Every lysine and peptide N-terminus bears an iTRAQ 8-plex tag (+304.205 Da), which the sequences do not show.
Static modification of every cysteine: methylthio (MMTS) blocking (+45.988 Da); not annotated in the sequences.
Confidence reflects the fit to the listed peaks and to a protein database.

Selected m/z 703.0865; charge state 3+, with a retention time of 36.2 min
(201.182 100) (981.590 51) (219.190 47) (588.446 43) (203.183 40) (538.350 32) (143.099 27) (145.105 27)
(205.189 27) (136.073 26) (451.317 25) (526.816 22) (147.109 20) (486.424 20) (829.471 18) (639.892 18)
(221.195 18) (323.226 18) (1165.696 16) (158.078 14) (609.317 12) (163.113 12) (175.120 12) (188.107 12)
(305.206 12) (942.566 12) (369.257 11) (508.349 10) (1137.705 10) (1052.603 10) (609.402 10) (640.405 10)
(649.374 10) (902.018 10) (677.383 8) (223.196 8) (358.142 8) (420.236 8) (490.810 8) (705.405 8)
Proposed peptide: KEDALLYQSK
Chance of being right: 99%
PTMs: only the fixed ones
Chemical formula: C74[13C]21H159N22[15N]3O27
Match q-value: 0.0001
Source protein: Emerin (EMD, P50402)
Species: Homo sapiens
Order not shown by the fragments: E2-D3, Y7-Q8
Peaks accounted for: 369.26 b1 2+; 451.32 y1; 526.82 b4 2+; 538.35 y2; 639.89 b6 2+; 649.37 y3-NH3; 829.47 y4; 942.57 y5; 981.59 b3; 1052.60 b4; 1137.71 a5; 1165.70 b5

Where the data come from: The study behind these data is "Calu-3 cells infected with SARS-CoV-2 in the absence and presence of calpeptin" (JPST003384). Sample organism: Homo sapiens. Sample conditions: strain: Calu-3; material: cells. The digest was prepared with trypsin. Data acquired on TripleTOF 5600.